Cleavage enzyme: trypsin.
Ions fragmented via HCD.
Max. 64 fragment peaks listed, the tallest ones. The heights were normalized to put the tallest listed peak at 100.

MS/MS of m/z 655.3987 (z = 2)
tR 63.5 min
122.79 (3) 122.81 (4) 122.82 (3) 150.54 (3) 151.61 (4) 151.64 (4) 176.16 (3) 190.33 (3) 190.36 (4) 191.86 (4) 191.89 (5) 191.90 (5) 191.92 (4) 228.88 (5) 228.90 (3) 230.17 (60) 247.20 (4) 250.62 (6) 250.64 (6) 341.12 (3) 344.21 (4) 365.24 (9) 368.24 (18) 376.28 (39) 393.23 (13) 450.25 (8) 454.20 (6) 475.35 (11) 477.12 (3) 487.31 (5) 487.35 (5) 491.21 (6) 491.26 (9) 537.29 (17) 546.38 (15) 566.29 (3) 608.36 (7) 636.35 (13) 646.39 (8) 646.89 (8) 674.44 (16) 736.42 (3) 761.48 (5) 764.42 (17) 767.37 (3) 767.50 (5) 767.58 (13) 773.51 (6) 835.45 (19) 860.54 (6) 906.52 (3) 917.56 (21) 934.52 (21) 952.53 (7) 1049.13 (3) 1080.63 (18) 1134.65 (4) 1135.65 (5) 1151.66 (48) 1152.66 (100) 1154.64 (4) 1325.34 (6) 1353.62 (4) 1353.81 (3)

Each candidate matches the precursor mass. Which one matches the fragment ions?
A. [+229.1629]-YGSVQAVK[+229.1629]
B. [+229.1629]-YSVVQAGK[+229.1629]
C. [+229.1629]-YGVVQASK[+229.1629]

Answer: A

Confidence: 99%
Peak labels: intact tag 230.17; a1 365.24; y1 376.28; b1 393.23; b2 450.25; y2 475.35; b3 537.29; y3 546.38; a4 608.36; b4 636.35; p-H2O 2+ 646.39; p-NH3 2+ 646.89; y4 674.44; a5 736.42; b5 764.42; y5 773.51; b6 835.45; y6 860.54; a7 906.52; y7 917.56; b7 934.52